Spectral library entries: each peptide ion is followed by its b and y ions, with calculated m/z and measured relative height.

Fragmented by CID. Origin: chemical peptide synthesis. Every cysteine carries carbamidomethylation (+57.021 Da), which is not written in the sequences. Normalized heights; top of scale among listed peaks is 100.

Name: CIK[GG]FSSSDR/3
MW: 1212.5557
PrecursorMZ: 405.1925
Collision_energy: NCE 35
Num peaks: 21
175.119 17 y1
189.093 2 y3^2+
232.609 13 y4^2+
258.634 19 b3^2+
274.122 20 b2
276.125 29 y5^2+
290.146 15 y2
332.168 81 b4^2+
349.659 19 y6^2+
375.684 58 b5^2+
377.178 55 y3
419.200 10 b6^2+
464.210 100 y4
470.728 77 y7^2+
516.260 27 b3
520.229 4 b8^2+
527.270 3 y8^2+
551.242 79 y5
663.328 20 b4
698.310 5 y6
750.360 5 b5

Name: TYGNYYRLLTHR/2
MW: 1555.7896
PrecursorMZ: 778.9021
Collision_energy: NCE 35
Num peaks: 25
265.118 3 b2
312.178 5 y2
322.140 2 b3
413.226 12 y3
436.183 3 b4
479.783 3 y7^2+
516.251 2 b8^2+
526.310 12 y4
561.314 7 y8^2+
572.793 2 b9^2+
599.246 5 b5
618.336 4 y9^2+
623.317 2 b10^2+
639.394 25 y5
646.847 8 y10^2+
691.846 10 b11^2+
728.378 14 y11^2+
762.309 14 b6
918.410 15 b7
958.558 2 y7
1031.495 7 b8
1121.621 2 y8
1144.579 19 b9
1245.626 19 b10
1382.685 100 b11

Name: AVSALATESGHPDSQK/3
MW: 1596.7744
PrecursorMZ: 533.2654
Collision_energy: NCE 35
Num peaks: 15
171.113 4 b2
329.182 2 b4
356.175 1 y6^2+
384.685 1 y7^2+
428.201 2 y8^2+
442.266 4 b5
477.230 1 y4
492.723 3 y9^2+
513.303 4 b6
543.247 7 y10^2+
578.765 18 y11^2+
635.307 11 y12^2+
670.826 6 y13^2+
714.342 100 y14^2+
726.342 1 b15^2+

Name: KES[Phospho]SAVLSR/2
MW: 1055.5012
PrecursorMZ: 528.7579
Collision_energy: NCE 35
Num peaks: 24
175.119 14 y1
237.655 1 y4^2+
256.591 4 b4^2+
258.145 32 b2
262.151 27 y2
273.174 1 y5^2+
292.110 2 b5^2+
341.644 45 b6^2+
375.235 64 y3
398.186 5 b7^2+
400.189 3 y7^2+
425.143 11 b3
441.702 8 b8^2+
464.710 17 y8^2+
474.303 35 y4
512.175 11 b4
545.341 24 y5
583.212 8 b5
632.373 100 y6
682.281 24 b6
795.365 20 b7
799.371 33 y7
882.397 8 b8
928.414 15 y8

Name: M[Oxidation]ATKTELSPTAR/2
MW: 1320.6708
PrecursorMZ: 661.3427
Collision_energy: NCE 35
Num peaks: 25
219.080 9 b2
320.127 8 b3
347.204 2 y3
387.211 2 y7^2+
439.718 2 b8^2+
444.257 35 y4
448.222 5 b4
501.783 13 y9^2+
531.289 42 y5
538.768 4 b10^2+
549.270 10 b5
552.306 16 y10^2+
574.287 2 b11^2+
587.825 7 y11^2+
644.373 67 y6
678.313 7 b6
773.415 37 y7
791.397 8 b7
874.463 100 y8
878.429 11 b8
1002.558 21 y9
1076.529 3 b10
1103.605 10 y10
1147.566 2 b11
1174.643 6 y11